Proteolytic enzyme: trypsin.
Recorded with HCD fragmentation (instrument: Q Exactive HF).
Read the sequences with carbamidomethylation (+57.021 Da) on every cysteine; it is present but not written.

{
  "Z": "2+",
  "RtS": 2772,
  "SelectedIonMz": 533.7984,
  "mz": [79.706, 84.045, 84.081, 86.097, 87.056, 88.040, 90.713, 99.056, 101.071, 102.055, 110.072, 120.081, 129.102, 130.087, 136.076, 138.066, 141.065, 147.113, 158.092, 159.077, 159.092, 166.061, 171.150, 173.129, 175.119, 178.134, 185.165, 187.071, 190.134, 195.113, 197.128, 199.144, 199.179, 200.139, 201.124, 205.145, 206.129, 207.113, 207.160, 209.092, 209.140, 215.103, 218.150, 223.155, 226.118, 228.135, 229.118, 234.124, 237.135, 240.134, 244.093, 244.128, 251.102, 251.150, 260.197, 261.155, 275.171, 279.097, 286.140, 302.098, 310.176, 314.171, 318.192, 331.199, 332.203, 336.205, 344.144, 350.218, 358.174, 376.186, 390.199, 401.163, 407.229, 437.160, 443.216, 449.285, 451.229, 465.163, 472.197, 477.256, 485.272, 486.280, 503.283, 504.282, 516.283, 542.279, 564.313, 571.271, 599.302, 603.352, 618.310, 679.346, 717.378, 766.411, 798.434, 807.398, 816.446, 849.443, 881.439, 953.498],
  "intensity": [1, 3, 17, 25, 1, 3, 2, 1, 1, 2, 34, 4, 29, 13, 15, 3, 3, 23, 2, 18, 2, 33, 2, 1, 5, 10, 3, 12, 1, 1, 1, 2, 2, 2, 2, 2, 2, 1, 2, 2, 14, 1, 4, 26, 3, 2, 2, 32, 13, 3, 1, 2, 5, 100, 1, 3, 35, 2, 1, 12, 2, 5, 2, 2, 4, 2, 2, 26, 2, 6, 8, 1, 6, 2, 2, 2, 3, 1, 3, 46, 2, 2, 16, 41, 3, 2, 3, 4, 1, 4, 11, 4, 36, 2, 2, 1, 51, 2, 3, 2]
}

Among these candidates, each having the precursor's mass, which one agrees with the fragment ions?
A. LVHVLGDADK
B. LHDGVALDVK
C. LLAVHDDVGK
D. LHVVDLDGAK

D, namely LHVVDLDGAK.

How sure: 99%
Marked peaks:
m/z 84.081: imm(K-NH3)
m/z 86.097: imm(L/I)
m/z 88.040: imm(D)
m/z 110.072: imm(H)
m/z 129.102: y1-H2O
m/z 130.087: y1-NH3
m/z 147.113: y1
m/z 171.150: VV-CO internal
m/z 199.144: VV internal
m/z 200.139: y2-H2O
m/z 201.124: y2-NH3
m/z 209.140: HV-CO internal
m/z 215.103: VD internal
m/z 218.150: y2
m/z 223.155: a2
m/z 229.118: DL internal
m/z 237.135: HV internal
m/z 244.093: DGA internal
m/z 251.150: b2
m/z 275.171: y3
m/z 286.140: LDG internal
m/z 314.171: VVD internal
m/z 336.205: HVV internal
m/z 344.144: DLD internal
m/z 350.218: b3
m/z 390.199: y4
m/z 443.216: VDLD internal
m/z 449.285: b4
m/z 451.229: HVVD internal
m/z 477.256: y9++
m/z 485.272: y5-H2O
m/z 503.283: y5
m/z 564.313: b5
m/z 618.310: y6
m/z 717.378: y7
m/z 798.434: y8-H2O
m/z 816.446: y8
m/z 849.443: b8
m/z 953.498: y9